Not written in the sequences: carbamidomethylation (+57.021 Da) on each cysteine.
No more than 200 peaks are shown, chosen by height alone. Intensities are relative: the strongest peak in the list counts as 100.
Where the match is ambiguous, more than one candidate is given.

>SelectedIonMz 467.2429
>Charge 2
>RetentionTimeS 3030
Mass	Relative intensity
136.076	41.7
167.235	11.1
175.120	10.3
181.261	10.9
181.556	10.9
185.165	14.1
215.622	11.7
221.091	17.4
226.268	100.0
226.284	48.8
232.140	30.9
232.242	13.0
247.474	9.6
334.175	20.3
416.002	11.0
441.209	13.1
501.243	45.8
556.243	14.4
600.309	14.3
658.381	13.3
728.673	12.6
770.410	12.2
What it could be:
* YGLVGPN[Deamidated]GR [0.98]
Mods: deamidation on N7
Mass error: -0.4 ppm
Organism: Chlamydomonas reinhardtii
Neutral mass: 932.471 Da
Fragment matches:
  501.243 y5
  136.076 Y immonium
  232.140 y2
  334.175 b3
  221.091 b2
  600.309 y6
  770.410 y8
  175.120 y1

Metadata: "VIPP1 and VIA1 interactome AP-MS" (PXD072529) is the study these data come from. The study covers Synechocystis sp. PCC 6803 and Chlamydomonas reinhardtii. The sample: extract: co-immunoprecipitation eluate, in-gel trypsin digest. Protease for the digest: trypsin. Fragmentation was carried out by HCD.